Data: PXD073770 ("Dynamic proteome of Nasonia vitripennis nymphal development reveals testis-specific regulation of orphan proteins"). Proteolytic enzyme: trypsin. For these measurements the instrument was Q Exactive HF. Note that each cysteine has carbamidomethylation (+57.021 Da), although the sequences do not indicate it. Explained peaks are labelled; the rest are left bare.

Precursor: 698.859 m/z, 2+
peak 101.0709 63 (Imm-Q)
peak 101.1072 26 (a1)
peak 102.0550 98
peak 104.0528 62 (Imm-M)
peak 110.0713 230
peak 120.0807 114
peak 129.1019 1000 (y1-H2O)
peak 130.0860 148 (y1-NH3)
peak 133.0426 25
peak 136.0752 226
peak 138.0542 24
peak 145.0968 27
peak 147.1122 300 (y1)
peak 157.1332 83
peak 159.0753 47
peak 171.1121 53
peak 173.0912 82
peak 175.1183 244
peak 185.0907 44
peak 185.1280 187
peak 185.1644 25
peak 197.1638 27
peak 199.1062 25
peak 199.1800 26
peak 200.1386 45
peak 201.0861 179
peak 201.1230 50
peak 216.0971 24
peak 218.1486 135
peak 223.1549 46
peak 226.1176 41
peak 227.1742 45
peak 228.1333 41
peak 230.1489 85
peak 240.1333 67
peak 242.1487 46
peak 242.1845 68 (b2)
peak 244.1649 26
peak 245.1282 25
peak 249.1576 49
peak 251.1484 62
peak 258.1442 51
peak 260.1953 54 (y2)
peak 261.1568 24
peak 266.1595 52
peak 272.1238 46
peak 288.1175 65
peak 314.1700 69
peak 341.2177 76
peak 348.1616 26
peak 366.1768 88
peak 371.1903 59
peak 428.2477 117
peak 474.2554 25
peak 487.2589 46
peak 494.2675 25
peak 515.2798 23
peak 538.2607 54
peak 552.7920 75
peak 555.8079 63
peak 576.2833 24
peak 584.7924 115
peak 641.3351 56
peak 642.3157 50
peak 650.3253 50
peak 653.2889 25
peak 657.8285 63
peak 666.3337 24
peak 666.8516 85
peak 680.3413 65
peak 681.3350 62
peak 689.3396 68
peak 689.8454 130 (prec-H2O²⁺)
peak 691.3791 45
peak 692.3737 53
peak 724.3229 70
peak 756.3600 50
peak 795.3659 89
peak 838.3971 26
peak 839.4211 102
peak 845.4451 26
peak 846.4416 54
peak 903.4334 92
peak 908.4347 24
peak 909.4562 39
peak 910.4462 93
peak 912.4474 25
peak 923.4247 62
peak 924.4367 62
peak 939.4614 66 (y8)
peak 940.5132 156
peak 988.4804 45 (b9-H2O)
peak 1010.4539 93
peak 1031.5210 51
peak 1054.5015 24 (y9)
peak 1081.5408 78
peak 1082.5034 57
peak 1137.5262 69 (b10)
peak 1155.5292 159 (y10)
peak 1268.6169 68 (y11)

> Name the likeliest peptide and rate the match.
KLTDMQTSTMIK (99%)

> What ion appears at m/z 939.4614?
The ion at m/z 939.4614 is y8, corresponding to the last 8 residues (MQTSTMIK), charge 1+.

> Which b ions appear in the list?
b2 and b10.

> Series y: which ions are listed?
y1, y2, y8, y9, y10 and y11.

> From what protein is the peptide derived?
Protein argonaute-1 (A0A7M7Q9H8), residues 385 to 396.